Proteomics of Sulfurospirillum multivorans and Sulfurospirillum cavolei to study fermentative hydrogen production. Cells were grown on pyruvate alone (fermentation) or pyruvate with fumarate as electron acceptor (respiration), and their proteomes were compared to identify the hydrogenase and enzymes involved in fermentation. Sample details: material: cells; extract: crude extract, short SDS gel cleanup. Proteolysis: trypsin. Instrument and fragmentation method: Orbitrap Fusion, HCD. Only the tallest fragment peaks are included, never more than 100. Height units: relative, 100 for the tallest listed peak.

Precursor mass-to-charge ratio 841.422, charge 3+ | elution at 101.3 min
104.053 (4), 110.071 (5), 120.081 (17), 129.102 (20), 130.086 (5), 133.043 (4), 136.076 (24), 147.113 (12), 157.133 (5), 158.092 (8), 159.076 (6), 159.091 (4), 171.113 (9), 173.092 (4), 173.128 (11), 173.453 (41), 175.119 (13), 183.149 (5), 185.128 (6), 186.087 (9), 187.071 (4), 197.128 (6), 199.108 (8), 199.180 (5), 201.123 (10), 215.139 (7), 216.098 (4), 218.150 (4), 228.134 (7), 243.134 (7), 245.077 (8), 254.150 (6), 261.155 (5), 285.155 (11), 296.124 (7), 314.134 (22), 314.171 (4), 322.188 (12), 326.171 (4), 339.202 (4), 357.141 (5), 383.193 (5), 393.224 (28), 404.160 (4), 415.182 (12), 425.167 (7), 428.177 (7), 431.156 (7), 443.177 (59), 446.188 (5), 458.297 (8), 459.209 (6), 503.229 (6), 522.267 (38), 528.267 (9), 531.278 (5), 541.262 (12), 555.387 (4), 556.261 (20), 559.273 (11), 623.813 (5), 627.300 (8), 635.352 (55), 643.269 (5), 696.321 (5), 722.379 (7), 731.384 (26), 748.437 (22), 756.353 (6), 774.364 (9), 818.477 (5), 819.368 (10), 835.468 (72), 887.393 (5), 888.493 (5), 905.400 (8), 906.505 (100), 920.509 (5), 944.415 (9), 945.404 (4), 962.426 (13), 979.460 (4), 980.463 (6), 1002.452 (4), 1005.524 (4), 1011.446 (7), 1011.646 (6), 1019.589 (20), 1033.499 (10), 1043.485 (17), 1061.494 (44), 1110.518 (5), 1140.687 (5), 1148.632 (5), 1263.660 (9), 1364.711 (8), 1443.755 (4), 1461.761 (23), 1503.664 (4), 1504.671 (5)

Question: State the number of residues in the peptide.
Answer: 24 residues long.

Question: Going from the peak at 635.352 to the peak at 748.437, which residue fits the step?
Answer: They sit 113.085 apart, and that matches leucine or isoleucine (L/I) (residue mass 113.084).

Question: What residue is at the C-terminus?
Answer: R = arginine.

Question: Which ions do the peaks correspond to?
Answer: {"175.119": "y1", "322.188": "y2", "393.224": "y3", "522.267": "y4", "635.352": "y5", "748.437": "y6", "835.468": "y7", "906.505": "y8", "1019.589": "y9", "1148.632": "y10", "1263.660": "y11", "1364.711": "y12", "1461.761": "y13", "731.384": "y13^2", "159.076": "b2", "446.188": "b5", "559.273": "b6", "774.364": "b8", "905.400": "b9", "962.426": "b10", "1061.494": "b11", "1503.664": "b15", "158.092": "y1-NH3", "888.493": "y8-H2O", "1443.755": "y13-H2O", "722.379": "y13-H2O^2", "357.141": "b4-H2O", "428.177": "b5-H2O", "541.262": "b6-H2O", "756.353": "b8-H2O", "887.393": "b9-H2O", "944.415": "b10-H2O", "945.404": "b10-NH3", "1043.485": "b11-H2O", "531.278": "a6", "1033.499": "a11", "157.133": "internal AL-CO", "171.113": "internal PT-CO", "173.128": "internal LS-CO", "185.128": "internal AL", "197.128": "internal VP", "199.108": "internal PT", "201.123": "internal LS", "215.139": "internal EI-CO", "216.098": "internal SQ", "243.134": "internal EI", "245.077": "internal DE", "254.150": "internal GVP", "296.124": "internal PTD-H2O", "314.134": "internal PTD", "314.171": "internal EAL", "404.160": "internal SQMG", "443.177": "internal PTDE", "459.209": "internal TDEI", "556.261": "internal PTDEI", "627.300": "internal PTDEIA", "104.053": "Imm-M", "120.081": "Imm-F", "1504.671": "b15 M+1"}

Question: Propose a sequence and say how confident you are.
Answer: TGSEALSQMGVPTDEIASLLEAFR
Confidence: confident, 99%
Not ruled out: none close

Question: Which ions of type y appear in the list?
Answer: y1, y2, y3, y4, y5, y6, y7, y8, y9, y10, y11, y12 and y13.

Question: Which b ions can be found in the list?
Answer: b2, b5, b6, b8, b9, b10, b11 and b15.

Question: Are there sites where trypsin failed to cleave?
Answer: Missed sites: 0.